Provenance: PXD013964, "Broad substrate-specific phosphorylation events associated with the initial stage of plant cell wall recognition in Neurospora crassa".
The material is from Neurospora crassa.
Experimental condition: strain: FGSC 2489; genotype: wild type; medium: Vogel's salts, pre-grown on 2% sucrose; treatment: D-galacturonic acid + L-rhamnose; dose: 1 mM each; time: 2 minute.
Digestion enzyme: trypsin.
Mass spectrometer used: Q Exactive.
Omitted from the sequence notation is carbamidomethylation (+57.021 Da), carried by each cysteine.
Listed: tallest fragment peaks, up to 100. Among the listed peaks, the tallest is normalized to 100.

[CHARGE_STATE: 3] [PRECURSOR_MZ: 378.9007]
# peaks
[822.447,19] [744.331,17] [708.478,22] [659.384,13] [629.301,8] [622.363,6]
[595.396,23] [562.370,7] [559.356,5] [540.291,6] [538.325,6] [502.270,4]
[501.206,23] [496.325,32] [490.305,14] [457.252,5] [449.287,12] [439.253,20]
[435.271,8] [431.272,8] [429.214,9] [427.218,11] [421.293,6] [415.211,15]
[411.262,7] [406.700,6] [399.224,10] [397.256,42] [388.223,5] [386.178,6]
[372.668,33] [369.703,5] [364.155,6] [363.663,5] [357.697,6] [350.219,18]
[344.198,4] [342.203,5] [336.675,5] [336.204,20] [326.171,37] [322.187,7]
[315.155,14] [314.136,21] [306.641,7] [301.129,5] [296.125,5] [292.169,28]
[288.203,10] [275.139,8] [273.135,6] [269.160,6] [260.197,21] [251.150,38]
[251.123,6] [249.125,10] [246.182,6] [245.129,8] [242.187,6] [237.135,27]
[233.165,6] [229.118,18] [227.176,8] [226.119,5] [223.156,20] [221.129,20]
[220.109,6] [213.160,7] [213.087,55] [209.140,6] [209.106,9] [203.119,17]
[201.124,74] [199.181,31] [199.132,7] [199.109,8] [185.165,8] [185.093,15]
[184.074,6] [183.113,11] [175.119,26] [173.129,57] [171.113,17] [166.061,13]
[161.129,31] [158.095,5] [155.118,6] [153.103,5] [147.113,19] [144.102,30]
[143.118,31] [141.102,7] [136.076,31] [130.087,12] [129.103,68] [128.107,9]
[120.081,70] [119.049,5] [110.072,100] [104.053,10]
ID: TPDILVVHLK (prob. 99%)
Modifications: none
Elemental formula: C53H91N13O14
Calculated monoisotopic mass: 1133.6808 Da
Error: -0.5 ppm
Matched intensity: 33%
Protein match: ubiquitinyl hydrolase 1 (NCU00480, Q7RWU7)
Taxon: Neurospora crassa
Assignments: 110.07 is immonium H | 129.10 is y1-18 | 130.09 is y1-17 | 147.11 is y1 | 171.11 is a2 | 199.11 is b2 | 199.13 is y3^2 | 242.19 is y2-18 | 260.20 is y2 | 296.13 is b3-18 | 314.14 is b3 | 326.17 is internal PDI | 336.20 is internal VVH | 342.20 is internal DIL | 350.22 is internal VHL | 397.26 is y3 | 399.22 is a4 | 427.22 is b4 | 439.25 is internal PDIL | 449.29 is internal LVVH | 496.33 is y4 | 538.33 is internal PDILV | 595.40 is y5 | 708.48 is y6